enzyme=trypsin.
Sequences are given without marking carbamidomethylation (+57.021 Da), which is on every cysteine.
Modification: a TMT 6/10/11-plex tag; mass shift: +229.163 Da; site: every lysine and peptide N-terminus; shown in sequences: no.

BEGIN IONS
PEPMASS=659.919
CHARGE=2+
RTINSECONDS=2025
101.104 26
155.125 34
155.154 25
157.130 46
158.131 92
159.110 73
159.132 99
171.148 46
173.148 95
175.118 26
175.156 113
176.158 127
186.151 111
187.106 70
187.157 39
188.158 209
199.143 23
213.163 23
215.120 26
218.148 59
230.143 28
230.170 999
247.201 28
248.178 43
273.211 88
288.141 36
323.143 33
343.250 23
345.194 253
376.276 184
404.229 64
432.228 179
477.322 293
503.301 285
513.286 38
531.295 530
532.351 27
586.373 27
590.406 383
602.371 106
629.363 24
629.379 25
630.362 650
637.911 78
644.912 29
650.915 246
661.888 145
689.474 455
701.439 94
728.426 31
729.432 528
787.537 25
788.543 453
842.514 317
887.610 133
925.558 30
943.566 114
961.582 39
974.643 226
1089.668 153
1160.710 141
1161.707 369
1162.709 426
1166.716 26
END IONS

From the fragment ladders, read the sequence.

Precursor m/z 659.919, charge 2+, neutral mass 1317.823 Da.

We read the y series from the C-terminus, starting from water plus a proton (19.018):
y1 376.276: +357.258 = K(+229.16)
y2 477.322: +101.046 = T
y3 590.406: +113.084 = L/I
y4 689.474: +99.068 = V
y5 788.543: +99.069 = V
y6 887.610: +99.067 = V
y7 974.643: +87.033 = S
Difference between MH+ and the last y ion: 344.19 = D with the terminal +229.16

b series (read from the N-terminus; start 1.007, a proton):
b1 345.194: +344.187 = D with the terminal +229.16
b2 432.228: +87.034 = S
b3 531.295: +99.067 = V
b4 630.362: +99.067 = V
b5 729.432: +99.070 = V
b6 842.514: +113.082 = L/I
b7 943.566: +101.052 = T
Difference between MH+ less water and the last b ion: 357.25 = K(+229.16)

The matched peptide is DSVVVLTK, calculated mass 1317.827 Da. Caveat: nothing in these steps tells L from I.

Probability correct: 99%
What each peak is: 159.110 (internal-SV-CO), 171.148 (internal-VV-CO), 187.106 (internal-SV), 199.143 (internal-VV), 230.170 (intact tag), 345.194 (b1), 376.276 (y1), 404.229 (a2), 432.228 (b2), 477.322 (y2), 503.301 (a3), 513.286 (b3-H2O), 531.295 (b3), 590.406 (y3), 602.371 (a4), 630.362 (b4), 650.915 (parent-H2O²⁺), 689.474 (y4), 701.439 (a5), 729.432 (b5), 788.543 (y5), 842.514 (b6), 887.610 (y6), 925.558 (b7-H2O), 943.566 (b7), 974.643 (y7)